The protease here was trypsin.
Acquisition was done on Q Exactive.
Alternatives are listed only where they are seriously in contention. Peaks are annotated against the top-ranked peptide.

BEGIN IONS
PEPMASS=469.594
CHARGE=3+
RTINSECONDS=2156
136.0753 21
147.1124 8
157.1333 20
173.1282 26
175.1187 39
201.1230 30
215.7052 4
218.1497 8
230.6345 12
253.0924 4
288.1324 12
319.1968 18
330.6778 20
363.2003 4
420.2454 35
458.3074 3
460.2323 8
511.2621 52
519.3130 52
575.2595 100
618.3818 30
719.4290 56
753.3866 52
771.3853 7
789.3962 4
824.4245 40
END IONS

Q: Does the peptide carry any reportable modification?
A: Yes. Present: oxidation on M4.

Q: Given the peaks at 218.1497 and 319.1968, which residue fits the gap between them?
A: Gap: 101.0471 | Match: threonine (T) | Residue mass: 101.0477

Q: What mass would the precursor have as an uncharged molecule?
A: By the relation M = (m/z − 1.00728) × 3, M is 1405.760 Da.

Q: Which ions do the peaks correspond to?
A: 147.11 y1 +K | 218.15 y2 +A | 319.20 y3 +T | 420.25 y4 +T | 519.31 y5 +V | 618.38 y6 +V | 719.43 y7 +T | 460.23 b4 | 575.26 b5 +D | 288.13 b5 2+ | 789.40 b7 +IT | 201.12 y2-NH3 | 511.26 b5-CH4SO | 771.39 b7-H2O

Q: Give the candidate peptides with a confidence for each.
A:
- VRGM[Oxidation]DITVVTTAK - 99%